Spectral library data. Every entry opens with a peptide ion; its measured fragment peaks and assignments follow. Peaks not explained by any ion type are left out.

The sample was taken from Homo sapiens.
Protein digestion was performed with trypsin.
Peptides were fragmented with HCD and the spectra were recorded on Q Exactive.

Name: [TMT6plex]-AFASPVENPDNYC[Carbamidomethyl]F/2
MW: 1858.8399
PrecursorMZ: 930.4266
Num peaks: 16
133.043 18 imm(C(cam))
136.076 17 imm(Y)
230.170 25 intact tag
301.208 28 b1
326.117 21 y2
327.130 28 int(NPD)
420.282 12 a2
448.276 38 b2
491.317 14 a3
519.313 45 b3
578.352 16 a4
588.335 23 b4-H2O
606.346 100 b4
774.471 18 a6
802.469 32 b6
1045.553 20 b8
Est. probability: 99%

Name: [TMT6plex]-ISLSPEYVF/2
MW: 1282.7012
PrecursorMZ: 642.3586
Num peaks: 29
120.081 7 imm(F)
136.076 94 imm(Y)
166.086 10 y1
185.092 1 int(SP)
199.108 6 int(PE-CO)
227.103 19 int(PE)
230.170 8 intact tag
235.144 8 int(YV-CO)
263.139 2 int(YV)
265.155 8 y2
314.135 2 int(SPE)
315.260 6 a1
343.255 13 b1
390.167 3 int(PEY)
402.292 2 a2
412.277 2 b2-H2O
430.287 21 b2
515.377 7 a3
525.361 4 b3-H2O
543.372 27 b3
602.409 6 a4
612.393 25 b4-H2O
630.404 76 b4
709.447 1 b5-H2O
828.505 27 a6
838.490 2 b6-H2O
856.500 100 b6
991.568 15 a7
1019.563 13 b7
Est. probability: 99%